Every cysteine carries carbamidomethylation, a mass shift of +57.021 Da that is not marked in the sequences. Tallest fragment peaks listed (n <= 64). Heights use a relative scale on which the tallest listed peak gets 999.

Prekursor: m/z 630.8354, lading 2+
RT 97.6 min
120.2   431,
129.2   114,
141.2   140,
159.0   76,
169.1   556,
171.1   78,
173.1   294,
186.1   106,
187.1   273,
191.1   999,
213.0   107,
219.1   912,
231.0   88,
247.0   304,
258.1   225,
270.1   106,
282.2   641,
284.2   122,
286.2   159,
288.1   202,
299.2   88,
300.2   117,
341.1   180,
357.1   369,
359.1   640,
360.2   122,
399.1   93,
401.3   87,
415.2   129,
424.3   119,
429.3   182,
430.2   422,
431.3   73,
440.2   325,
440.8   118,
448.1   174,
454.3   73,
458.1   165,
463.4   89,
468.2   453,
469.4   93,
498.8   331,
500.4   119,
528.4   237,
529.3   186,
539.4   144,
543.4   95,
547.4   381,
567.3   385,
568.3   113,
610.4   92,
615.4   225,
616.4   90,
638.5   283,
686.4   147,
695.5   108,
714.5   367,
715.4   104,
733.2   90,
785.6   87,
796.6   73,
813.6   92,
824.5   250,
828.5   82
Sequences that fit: {"FVPALWVAGETA": "99%"}
Modifications: none
Elemental formula: C61H89N13O16
Calculated mass: 1259.6550 Da
Matched intensity: 29%
Bond coverage: 6 of 11
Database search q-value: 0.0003
Precursor neutral mass: 1259.656 Da
Peak identities: 191.1 is y2+, 448.1 is y5+, 547.4 is y6+, 247.0 is b2+, 415.2 is b4+, 528.4 is b5+, 714.5 is b6+, 813.6 is b7+, 828.5 is y8-H2O+, 796.6 is b7-NH3+, 219.1 is a2+, 500.4 is a5+, 159.0 is imm(W), 715.4 is b6+ iso1

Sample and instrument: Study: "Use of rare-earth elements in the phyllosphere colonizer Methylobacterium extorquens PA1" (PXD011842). Species sampled: Methylorubrum extorquens PA1. Sample details: strain: PA1; material: bacterial cells. Peptides were generated by digestion with trypsin. Fragmentation by HCD; spectra measured on Orbitrap Fusion. Fragment masses are of low resolution, good to about 0.5 m/z.